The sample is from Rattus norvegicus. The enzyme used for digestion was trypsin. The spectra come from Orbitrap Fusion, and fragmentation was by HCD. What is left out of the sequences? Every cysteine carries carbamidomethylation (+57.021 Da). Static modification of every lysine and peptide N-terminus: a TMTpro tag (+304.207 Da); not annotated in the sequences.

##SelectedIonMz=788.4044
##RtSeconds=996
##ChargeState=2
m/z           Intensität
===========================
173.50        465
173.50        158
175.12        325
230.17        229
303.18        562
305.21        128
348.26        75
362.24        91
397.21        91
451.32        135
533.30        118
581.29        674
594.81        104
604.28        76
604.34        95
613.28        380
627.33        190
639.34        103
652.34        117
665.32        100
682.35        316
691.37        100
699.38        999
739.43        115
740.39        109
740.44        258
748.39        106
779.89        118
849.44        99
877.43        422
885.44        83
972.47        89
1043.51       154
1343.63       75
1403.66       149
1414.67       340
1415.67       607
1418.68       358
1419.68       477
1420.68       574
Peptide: GGNASGEPGLEQR
Estimated probability: 99%
Modified residues: only the fixed ones | Monoisotopic mass: 1574.7973 Da | Precursor mass error: -2.0 ppm | Explained intensity: 40% | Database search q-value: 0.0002 | Taxon: Rattus norvegicus | Measured neutral mass: 1574.794 Da
Fragment ions: [(175.12, "y1"), (303.18, "y2"), (699.38, "y6"), (885.44, "y8"), (972.47, "y9"), (1043.51, "y10"), (362.24, "b1"), (533.30, "b3"), (604.34, "b4"), (691.37, "b5"), (748.39, "b6"), (877.43, "b7"), (682.35, "y6-NH3"), (849.44, "a7"), (779.89, "precursor-NH3^2"), (397.21, "int. EPGL"), (305.21, "whole tag")]